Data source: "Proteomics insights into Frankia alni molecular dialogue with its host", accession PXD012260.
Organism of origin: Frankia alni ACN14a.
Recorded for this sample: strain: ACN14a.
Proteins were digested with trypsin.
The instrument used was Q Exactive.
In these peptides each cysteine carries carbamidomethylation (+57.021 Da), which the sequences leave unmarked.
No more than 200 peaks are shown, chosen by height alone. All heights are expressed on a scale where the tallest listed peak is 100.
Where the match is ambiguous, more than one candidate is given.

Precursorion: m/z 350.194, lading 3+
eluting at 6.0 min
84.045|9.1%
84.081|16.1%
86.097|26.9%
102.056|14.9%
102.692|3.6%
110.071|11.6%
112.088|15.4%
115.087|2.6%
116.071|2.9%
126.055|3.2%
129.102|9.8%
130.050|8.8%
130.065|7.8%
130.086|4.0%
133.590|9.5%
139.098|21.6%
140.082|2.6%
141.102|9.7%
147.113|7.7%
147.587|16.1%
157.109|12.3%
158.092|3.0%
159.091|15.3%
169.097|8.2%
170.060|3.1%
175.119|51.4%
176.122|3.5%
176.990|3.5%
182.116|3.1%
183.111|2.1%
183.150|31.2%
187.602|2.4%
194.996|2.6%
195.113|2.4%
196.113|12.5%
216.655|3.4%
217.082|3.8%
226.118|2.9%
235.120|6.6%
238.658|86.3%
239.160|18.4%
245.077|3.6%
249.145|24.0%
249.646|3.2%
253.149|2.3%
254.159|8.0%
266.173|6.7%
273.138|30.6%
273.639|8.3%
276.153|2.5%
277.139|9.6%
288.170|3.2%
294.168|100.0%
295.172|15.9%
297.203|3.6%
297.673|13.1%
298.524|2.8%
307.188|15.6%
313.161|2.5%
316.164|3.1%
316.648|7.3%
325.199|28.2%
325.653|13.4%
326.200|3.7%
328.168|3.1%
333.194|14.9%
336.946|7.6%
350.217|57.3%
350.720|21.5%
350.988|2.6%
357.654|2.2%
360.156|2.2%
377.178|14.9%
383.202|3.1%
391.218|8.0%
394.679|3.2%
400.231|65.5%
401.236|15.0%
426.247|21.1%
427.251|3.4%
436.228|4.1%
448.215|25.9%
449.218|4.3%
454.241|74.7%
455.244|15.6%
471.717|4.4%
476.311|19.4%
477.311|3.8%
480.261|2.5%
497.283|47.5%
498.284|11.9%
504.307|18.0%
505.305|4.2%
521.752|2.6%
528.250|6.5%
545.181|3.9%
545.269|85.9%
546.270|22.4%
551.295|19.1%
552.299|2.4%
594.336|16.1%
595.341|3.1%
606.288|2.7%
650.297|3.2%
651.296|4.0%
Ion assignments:
- 86.10: imm(L/I)
- 110.07: imm(H)
- 112.09: imm(R-17)
- 147.59: b2^2
- 157.11: y1-18
- 158.09: y1-17
- 175.12: y1
- 176.12: y1 M+1
- 187.60: b3-17^2
- 196.11: b3^2
- 266.17: a2
- 273.14: y5^2
- 273.64: y5^2 M+1
- 276.15: b2-18
- 277.14: b2-17
- 294.17: b2
- 295.17: b2 M+1
- 360.16: y3-17
- 377.18: y3
- 391.22: b3
- 448.22: y4
- 449.22: y4 M+1
- 476.31: a4
- 477.31: a4 M+1
- 504.31: b4
- 505.31: b4 M+1
- 545.27: y5
- 546.27: y5 M+1
Best hit: RHPLPASDR - very high, 99%
Mods: none
Molecular formula: C44H73N17O13
Bonds covered: 6 of 8
Protein match: Aminoglycoside phosphotransferase domain-containing protein (FRAAL0871, Q0RSC5)
Organism: Frankia alni